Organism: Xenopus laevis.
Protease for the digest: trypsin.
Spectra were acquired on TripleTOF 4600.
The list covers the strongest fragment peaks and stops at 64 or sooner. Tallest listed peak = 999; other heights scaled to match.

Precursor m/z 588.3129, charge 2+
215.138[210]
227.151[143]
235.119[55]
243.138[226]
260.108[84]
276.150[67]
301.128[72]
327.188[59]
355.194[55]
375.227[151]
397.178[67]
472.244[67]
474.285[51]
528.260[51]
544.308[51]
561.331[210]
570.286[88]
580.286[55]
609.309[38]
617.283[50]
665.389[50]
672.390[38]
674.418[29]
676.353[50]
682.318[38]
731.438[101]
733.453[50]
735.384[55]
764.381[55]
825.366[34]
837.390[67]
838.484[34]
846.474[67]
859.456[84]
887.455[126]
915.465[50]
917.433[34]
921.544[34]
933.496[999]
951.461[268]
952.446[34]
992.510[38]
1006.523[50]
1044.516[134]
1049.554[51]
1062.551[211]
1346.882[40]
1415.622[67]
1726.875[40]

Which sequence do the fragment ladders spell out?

The precursor ion (m/z 588.3129, charge 2+) has a neutral mass of 1174.611 Da.

y series, C-terminal residue first, counted from water plus a proton (19.018):
y2 276.150: +257.132 = a gap, perhaps A + W, or E + K, or R + T
y3 375.227: +99.077 = V
y4 474.285: +99.058 = V
y5 561.331: +87.046 = S
y6 674.418: +113.087 = L/I
y7 731.438: +57.020 = G
y8 846.474: +115.036 = D
y9 933.496: +87.022 = S
y10 1062.551: +129.055 = E
Delta mass, final y ion to intact peptide (MH+): 113.07 = L/I

The steps fix LESDGLSVV[257.132], where a mass stands for residues that they leave open. Any L could be I.

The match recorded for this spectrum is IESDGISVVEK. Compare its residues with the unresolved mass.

257.132 = EK (calculated 257.138)
Its calculated mass is 1174.608 Da, and the precursor gives 1174.611.

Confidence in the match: almost certain, 99%
Peak labels:
215.14: a2
243.14: b2
276.15: y2
375.23: y3
474.29: y4
544.31: y5-NH3
561.33: y5
674.42: y6
731.44: y7
846.47: y8
915.47: y9-H2O
933.50: y9
1044.52: y10-H2O
1062.55: y10